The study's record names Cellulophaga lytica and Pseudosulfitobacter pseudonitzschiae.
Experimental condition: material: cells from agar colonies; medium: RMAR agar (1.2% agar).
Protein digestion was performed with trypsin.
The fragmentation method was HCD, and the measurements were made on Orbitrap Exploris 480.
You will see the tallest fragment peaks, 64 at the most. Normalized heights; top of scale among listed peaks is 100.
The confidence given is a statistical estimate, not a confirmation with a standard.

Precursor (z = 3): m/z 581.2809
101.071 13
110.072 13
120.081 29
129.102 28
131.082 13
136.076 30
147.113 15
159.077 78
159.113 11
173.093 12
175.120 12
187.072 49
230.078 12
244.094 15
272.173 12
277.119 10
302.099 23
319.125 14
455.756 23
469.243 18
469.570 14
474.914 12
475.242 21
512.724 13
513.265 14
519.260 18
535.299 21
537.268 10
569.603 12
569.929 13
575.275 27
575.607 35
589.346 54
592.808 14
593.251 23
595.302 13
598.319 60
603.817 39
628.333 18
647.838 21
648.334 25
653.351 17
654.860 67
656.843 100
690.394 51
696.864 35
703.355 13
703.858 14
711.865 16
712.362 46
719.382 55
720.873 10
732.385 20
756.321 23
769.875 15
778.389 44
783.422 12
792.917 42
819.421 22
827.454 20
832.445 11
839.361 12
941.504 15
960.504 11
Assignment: DADQGADKNHTGFLPR (high)
PTMs: none
Elemental formula: C73H112N24O26
Calculated monoisotopic mass: 1740.8180 Da
Precursor mass error: +1.7 ppm
Backbone bonds with an ion: 12 of 15
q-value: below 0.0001
Protein: DUF2723 domain-containing protein (Celly_1849, F0RCH5)
Position in protein: 388-403
Taxon: Cellulophaga lytica
Order taken from the database: D1-A2, G12-L14
Peaks accounted for:
101.071 immonium Q
110.072 immonium H
120.081 immonium F
159.077 a2
175.120 y1
187.072 b2
244.094 int. DQ
272.173 y2
302.099 b3
519.260 y14(3+)
535.299 y9(2+)
575.275 precursor-H2O(3+)
575.607 precursor-NH3(3+)
589.346 y5
592.808 y10(2+)
628.333 y11(2+)
647.838 y12-H2O(2+)
648.334 y12-NH3(2+)
656.843 y12(2+)
690.394 y6
711.865 y13-H2O(2+)
712.362 y13-NH3(2+)
720.873 y13(2+)
769.875 y14-NH3(2+)
778.389 y14(2+)
827.454 y7
941.504 y8